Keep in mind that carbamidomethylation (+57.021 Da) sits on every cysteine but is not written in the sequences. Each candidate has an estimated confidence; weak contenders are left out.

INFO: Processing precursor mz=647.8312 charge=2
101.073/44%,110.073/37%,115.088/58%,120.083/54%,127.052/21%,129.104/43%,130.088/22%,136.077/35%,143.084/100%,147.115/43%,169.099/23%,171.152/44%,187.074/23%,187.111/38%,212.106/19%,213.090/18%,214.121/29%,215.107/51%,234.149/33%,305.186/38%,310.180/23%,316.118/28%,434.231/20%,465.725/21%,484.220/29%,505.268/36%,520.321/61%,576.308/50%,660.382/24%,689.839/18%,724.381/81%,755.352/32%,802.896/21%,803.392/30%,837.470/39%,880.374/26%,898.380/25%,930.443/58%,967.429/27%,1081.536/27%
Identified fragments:
| m/z | ion |
|---|---|
| 147.115 | y1 +K |
| 310.180 | y2 +Y |
| 520.321 | y4 +PL |
| 724.381 | y6 +GM[+15.9949] |
| 837.470 | y7 +L |
| 1081.536 | y9 +DE |
| 143.084 | b2 +AA |
| 214.121 | b3 +A |
| 129.104 | y1-H2O |
| 130.088 | y1-NH3 |
| 660.382 | y6-CH4SO |
| 115.088 | a2 |
| 316.118 | ADE internal |
| 136.077 | immonium Y |
Shortlist:
* AAADELGM[+15.9949]PLYK (0.99)
Share of listed intensity explained: 42%; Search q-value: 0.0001; Source protein: Enolase (eno, A0A1D2K5L8); Precursor neutral mass: 1293.648 Da

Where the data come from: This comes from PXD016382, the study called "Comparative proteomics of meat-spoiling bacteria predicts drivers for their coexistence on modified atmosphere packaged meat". Sample details: material: bacterial cells; medium: meat simulation medium; time: exponential growth phase. Proteins were proteolysed with trypsin. Instrument = Q Exactive HF-X; fragmentation = HCD.